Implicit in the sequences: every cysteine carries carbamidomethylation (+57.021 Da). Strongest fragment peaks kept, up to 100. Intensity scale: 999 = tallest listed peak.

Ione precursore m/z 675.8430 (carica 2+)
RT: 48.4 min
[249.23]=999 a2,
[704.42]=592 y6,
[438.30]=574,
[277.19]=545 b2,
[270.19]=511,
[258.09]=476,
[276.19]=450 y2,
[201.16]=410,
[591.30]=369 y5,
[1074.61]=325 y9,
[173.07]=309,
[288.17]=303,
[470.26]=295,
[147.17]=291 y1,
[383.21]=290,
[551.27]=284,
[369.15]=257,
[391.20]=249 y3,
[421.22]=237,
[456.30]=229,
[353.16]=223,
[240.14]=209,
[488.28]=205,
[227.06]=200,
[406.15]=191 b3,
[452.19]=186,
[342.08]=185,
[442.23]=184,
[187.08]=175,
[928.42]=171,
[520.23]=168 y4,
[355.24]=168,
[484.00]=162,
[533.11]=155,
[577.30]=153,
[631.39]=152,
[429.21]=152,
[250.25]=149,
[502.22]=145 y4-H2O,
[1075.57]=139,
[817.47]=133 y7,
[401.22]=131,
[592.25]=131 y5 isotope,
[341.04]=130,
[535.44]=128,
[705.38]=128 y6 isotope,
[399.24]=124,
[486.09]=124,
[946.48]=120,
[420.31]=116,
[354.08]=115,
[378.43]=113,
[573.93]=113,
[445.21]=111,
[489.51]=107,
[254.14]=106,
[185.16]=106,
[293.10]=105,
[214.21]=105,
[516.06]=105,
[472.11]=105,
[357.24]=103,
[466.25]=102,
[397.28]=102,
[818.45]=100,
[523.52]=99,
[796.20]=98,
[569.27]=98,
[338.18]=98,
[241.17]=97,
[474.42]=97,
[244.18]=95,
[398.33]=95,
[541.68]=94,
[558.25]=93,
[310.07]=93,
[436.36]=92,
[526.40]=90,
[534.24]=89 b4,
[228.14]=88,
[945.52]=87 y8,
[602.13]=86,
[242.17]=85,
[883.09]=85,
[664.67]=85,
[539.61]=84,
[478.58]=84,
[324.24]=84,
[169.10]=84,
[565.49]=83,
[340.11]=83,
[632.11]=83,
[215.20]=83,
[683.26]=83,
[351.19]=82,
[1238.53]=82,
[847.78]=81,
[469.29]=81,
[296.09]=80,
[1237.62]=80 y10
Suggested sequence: LYEQILAEN[Deamidated]EK
Posterior probability: 0.99
Could also be: none found
PTMs: deamidation on N9
Theoretical neutral mass: 1349.6715 Da
Cleavages seen: 10 of 10
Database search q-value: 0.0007
Source protein: Protein phosphatase 1 regulatory subunit 12A (PPP1R12A, O14974)
Organism: Homo sapiens
Precursor neutral mass: 1349.671 Da
Order taken from the database: none

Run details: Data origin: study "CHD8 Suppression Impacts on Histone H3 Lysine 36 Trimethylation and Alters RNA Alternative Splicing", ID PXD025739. The biological material was derived from Homo sapiens. The sample: strain: iPSC-derived neural progenitor line GM8330-8; material: nuclear fraction; treatment: CHD8 immunoprecipitation (antibody NB100-60418, C-terminal); extract: co-immunoprecipitate, in-gel trypsin digest. Protease used: trypsin. The instrument in this experiment was Orbitrap Fusion; ions were fragmented by HCD. Fragment tolerance: 0.5 m/z.